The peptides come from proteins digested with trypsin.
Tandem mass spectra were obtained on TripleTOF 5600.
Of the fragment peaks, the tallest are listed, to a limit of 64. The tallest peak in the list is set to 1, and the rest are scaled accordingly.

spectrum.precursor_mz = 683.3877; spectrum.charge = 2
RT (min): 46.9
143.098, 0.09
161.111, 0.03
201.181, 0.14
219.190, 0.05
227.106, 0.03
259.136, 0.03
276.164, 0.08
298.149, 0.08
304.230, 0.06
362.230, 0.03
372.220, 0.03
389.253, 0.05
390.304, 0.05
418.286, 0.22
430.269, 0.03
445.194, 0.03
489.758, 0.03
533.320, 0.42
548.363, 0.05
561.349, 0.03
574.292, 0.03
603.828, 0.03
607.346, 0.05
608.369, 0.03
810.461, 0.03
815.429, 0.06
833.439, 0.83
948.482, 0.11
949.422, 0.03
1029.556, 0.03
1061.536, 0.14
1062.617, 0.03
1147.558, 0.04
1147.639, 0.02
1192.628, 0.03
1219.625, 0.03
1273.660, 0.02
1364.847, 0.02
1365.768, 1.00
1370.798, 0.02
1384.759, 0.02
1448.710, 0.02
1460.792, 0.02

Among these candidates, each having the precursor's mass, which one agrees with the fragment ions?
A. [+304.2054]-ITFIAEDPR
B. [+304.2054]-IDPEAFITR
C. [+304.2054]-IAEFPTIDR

B, namely [+304.2054]-IDPEAFITR. Matched b and y ions: 1 for A, 6 for B and 1 for C.

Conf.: 0.98
Peak identities: 276.164 [y2 +TR] | 389.253 [y3 +I] | 607.346 [y5 +AF] | 833.439 [y7 +PE] | 948.482 [y8 +D] | 418.286 [b1 +[+304.2054]-I] | 533.320 [b2 +D] | 259.136 [y2-NH3] | 372.220 [y3-NH3] | 815.429 [y7-H2O] | 390.304 [a1]